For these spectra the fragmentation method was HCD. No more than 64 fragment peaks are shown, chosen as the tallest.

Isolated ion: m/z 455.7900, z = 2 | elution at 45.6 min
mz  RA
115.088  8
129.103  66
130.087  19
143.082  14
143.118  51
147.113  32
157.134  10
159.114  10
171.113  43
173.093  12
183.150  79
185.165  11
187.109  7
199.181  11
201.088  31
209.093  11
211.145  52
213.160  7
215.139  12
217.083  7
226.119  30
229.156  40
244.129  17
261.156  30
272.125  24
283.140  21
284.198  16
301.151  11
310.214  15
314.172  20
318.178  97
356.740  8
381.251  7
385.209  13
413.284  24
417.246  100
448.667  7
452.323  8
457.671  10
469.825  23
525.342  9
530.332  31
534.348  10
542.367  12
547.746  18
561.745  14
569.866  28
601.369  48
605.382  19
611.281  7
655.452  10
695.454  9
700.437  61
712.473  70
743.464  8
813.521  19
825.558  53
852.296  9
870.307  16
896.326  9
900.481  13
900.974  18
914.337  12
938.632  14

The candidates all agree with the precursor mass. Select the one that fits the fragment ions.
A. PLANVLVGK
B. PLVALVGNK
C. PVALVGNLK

Candidate B, PLVALVGNK.

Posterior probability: 99%
Fragment matches: y4 417.246; y3 318.178; a2 183.150; y1-18 129.103; y7 700.437; b2 211.145; int VA-28 143.118; y6 601.369; int VA 171.113; y1 147.113; y5 530.332; y2 261.156; y1-17 130.087; y8 813.521; y2-17 244.129; int LVA 284.198; b3 310.214; y3-17 301.151; int LV-28 185.165; int LV 213.160; b4 381.251